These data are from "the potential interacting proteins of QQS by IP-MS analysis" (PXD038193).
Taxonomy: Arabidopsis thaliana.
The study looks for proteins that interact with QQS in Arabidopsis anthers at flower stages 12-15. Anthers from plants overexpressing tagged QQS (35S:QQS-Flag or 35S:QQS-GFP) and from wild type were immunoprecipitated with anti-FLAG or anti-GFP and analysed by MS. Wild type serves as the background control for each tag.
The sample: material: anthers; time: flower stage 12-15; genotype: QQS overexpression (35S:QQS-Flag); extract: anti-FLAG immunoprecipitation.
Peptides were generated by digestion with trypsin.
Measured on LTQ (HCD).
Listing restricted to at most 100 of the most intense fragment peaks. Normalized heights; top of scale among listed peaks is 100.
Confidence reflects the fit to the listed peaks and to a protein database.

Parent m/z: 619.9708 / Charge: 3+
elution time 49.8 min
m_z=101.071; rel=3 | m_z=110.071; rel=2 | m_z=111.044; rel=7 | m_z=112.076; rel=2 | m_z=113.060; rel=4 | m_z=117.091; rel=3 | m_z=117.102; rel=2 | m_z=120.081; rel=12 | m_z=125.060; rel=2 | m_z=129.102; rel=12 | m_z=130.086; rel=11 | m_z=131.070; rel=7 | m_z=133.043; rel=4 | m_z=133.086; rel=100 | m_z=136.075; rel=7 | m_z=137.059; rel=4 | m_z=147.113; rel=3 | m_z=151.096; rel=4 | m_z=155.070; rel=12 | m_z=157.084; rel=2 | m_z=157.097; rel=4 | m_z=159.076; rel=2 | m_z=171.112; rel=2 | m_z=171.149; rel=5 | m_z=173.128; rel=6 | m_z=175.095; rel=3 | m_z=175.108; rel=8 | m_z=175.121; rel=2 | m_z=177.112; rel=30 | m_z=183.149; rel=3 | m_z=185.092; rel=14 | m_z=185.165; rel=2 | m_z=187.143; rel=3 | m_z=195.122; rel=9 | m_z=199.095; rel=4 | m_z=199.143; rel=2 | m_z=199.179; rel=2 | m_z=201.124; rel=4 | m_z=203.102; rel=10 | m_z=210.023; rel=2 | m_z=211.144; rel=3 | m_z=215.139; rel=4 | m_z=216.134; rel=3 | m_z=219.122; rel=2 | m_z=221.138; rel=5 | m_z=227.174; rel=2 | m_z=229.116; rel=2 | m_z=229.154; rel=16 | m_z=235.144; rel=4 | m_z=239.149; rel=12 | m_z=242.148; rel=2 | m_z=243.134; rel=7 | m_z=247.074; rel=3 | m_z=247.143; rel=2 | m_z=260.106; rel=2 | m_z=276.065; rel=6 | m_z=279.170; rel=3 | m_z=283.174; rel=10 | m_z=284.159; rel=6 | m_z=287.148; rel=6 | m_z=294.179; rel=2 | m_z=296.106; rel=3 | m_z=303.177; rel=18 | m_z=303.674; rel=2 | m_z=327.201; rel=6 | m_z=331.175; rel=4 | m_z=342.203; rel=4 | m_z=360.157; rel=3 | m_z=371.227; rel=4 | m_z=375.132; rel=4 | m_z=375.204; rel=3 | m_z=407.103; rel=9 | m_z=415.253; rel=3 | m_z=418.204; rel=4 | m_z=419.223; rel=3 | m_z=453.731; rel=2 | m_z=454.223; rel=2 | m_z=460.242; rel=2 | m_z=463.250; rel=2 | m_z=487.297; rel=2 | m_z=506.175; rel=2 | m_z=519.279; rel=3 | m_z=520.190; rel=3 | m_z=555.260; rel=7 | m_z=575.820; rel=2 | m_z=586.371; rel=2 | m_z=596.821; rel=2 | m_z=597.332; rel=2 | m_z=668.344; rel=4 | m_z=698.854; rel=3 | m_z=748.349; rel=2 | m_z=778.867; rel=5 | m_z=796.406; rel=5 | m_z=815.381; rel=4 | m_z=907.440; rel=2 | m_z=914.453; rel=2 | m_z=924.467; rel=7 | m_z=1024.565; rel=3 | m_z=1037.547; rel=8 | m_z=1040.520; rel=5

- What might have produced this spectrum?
  TTVC[Carbamidomethyl]DMIIQQLHDQR (99%)

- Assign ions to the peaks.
  303.18 -> y2, 185.09 -> b2-H2O, 203.10 -> b2, 407.10 -> internal C[Carbamidomethyl]DM, 175.11 -> a2, 1037.55 -> y8, 924.47 -> y7, 555.26 -> y4, 284.16 -> b3-H2O, 778.87 -> y12++, 796.41 -> y6, 668.34 -> y5, 133.04 -> immonium C(cam), 375.13 -> internal VC[Carbamidomethyl]D, 418.20 -> y3, 698.85 -> y11++, 520.19 -> internal C[Carbamidomethyl]DMI, 101.07 -> immonium Q, 519.28 -> y8++, 360.16 -> internal DMI, 506.18 -> internal VC[Carbamidomethyl]DM, 454.22 -> y7-NH3++, 453.73 -> y7-H2O++, 575.82 -> y9++, 175.12 -> y1, 907.44 -> y7-NH3, 110.07 -> immonium H

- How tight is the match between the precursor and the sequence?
  With a calculated m/z of 619.9697, the error comes to +1.8 ppm.

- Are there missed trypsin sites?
  Missed cleavages: none.

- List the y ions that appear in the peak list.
  y1, y2, y3, y4, y5, y6, y7, y8, y9, y11 and y12.